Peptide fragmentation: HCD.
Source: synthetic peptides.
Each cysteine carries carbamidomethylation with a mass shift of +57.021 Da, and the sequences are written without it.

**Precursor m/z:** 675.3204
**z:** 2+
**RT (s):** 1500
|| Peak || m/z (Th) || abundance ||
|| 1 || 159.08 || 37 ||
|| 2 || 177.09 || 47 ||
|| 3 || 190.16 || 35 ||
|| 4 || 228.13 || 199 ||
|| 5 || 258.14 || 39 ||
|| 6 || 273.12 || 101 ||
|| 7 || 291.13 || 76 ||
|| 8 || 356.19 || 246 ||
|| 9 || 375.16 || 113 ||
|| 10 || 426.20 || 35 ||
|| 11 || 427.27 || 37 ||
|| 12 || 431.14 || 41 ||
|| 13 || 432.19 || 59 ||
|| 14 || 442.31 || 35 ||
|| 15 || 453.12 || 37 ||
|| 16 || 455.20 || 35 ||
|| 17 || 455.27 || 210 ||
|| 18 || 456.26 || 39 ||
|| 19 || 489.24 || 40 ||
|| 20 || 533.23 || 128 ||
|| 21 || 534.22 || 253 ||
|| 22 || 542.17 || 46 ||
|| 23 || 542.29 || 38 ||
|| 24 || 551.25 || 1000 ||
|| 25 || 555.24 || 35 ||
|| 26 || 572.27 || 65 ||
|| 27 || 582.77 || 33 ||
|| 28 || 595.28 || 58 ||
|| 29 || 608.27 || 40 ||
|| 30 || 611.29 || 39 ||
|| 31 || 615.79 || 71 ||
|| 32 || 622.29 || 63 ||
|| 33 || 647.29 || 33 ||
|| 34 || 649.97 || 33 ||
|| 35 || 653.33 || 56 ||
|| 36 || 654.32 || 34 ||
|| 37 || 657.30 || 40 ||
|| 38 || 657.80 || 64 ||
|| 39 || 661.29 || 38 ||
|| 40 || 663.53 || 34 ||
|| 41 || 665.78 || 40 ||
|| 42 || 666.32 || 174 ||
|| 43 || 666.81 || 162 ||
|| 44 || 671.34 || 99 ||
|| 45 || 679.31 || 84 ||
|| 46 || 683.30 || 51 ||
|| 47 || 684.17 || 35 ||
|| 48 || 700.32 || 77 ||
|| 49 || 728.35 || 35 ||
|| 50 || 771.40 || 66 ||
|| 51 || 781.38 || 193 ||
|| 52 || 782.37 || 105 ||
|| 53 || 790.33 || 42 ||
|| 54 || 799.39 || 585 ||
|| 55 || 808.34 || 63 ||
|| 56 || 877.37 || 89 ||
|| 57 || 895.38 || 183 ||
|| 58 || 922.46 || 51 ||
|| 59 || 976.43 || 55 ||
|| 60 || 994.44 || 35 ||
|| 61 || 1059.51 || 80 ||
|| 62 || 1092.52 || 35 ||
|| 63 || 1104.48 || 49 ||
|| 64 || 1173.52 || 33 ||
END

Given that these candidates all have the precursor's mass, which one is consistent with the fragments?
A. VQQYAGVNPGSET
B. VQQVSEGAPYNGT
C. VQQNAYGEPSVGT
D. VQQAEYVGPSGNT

B, VQQVSEGAPYNGT. b and y ions matched: 3 for A, 16 for B, 4 for C and 5 for D.

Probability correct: 0.99
Peak annotations: 159.08 is y(2)-H2O, 177.09 is y(2), 228.13 is b(2), 273.12 is y(3)-H2O, 291.13 is y(3), 356.19 is b(3), 375.16 is internal-PYN, 432.19 is internal-PYNG, 455.27 is b(4), 533.23 is y(5)-H2O, 534.22 is y(5)-NH3, 542.29 is b(5), 551.25 is y(5), 622.29 is y(6), 653.33 is b(6)-H2O, 654.32 is b(6)-NH3, 661.29 is y(7)-H2O, 666.32 is precursor-H2O^2+, 666.81 is precursor-NH3^2+, 671.34 is b(6), 679.31 is y(7), 728.35 is b(7), 771.40 is a(8), 781.38 is b(8)-H2O, 782.37 is b(8)-NH3, 790.33 is y(8)-H2O, 799.39 is b(8), 808.34 is y(8), 877.37 is y(9)-H2O, 895.38 is y(9), 976.43 is y(10)-H2O, 994.44 is y(10), 1059.51 is b(10), 1104.48 is y(11)-H2O